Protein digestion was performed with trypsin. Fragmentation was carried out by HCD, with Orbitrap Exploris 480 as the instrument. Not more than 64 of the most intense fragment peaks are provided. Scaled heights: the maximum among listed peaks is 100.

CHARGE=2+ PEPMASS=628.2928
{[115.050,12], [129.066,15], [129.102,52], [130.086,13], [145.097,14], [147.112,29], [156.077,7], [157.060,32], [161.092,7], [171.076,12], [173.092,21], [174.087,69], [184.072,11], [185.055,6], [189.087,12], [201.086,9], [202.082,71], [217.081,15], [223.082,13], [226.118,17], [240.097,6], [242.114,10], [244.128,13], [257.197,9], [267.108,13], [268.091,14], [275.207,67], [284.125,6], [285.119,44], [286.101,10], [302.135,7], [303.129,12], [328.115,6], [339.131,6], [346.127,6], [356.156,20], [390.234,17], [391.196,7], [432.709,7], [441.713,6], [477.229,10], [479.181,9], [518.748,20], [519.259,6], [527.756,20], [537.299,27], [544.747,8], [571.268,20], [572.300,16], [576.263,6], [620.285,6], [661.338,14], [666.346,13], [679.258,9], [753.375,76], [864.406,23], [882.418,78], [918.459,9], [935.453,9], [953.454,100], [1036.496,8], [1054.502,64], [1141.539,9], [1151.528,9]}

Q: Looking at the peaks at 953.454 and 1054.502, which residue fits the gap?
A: Taking the difference yields 101.048, in agreement with threonine (T), residue mass 101.048.

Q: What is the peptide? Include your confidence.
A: NSTAESEFDKK, 0.99

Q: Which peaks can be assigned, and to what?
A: 953.454 -> y8, 882.418 -> y7, 753.375 -> y6, 202.082 -> b2, 174.087 -> a2, 275.207 -> y2, 1054.502 -> y9, 129.102 -> y1-18, 285.119 -> b3-18, 147.112 -> y1, 537.299 -> y4, 864.406 -> y7-18, 173.092 -> int. TA, 356.156 -> b4-18, 518.748 -> y9-18^2, 571.268 -> y10^2, 527.756 -> y9^2, 390.234 -> y3, 217.081 -> int. ES, 145.097 -> int. TA-28, 666.346 -> y5, 244.128 -> int. DK, 130.086 -> y1-17, 171.076 -> int. ST-18, 189.087 -> int. ST, 303.129 -> b3, 184.072 -> b2-18, 477.229 -> y8^2, 286.101 -> b3-17, 201.086 -> int. AE, 935.453 -> y8-18, 1141.539 -> y10, 257.197 -> y2-18, 1036.496 -> y9-18, 391.196 -> int. FDK, 432.709 -> y7-18^2, 302.135 -> int. TAE, 161.092 -> int. ST-28, 185.055 -> b2-17, 284.125 -> int. TAE-18, 441.713 -> y7^2

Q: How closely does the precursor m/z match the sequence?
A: The calculated value is m/z 628.2937, and the resulting error is -1.4 ppm.